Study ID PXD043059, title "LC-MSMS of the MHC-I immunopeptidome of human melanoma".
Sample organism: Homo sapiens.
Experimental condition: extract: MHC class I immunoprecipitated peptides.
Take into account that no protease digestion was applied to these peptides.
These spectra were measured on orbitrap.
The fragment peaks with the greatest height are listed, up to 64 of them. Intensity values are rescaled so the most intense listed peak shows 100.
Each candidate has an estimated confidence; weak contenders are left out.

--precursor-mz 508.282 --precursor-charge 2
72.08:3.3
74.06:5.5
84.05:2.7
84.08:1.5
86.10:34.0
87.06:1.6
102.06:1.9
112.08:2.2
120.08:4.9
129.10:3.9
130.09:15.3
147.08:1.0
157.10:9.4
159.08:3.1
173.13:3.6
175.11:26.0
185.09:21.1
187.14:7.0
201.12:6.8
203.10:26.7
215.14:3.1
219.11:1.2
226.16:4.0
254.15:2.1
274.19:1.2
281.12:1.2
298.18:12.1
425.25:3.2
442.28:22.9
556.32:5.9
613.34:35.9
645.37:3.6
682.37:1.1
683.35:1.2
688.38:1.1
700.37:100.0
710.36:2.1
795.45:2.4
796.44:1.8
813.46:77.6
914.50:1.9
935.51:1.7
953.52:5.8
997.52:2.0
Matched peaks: 274.19 = y2, 442.28 = y4, 556.32 = y5, 613.34 = y6, 700.37 = y7, 813.46 = y8, 914.50 = y9, 203.10 = b2, 425.25 = y4-NH3, 682.37 = y7-H2O, 683.35 = y7-NH3, 795.45 = y8-H2O, 796.44 = y8-NH3, 185.09 = b2-H2O, 298.18 = b3-H2O, 74.06 = a1, 175.11 = a2, 173.13 = int LS-CO, 187.14 = int TL-CO, 201.12 = int LS, 215.14 = int TL, 72.08 = immonium V, 86.10 = immonium L/I, 87.06 = immonium N
Peptide call: TTLSGNPAVR, probability 99%
Modifications: none; Theoretical neutral mass: 1014.5458 Da; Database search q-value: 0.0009; Measured neutral mass: 1014.549 Da; Stretches of unproven order: P7-A8, V9-R10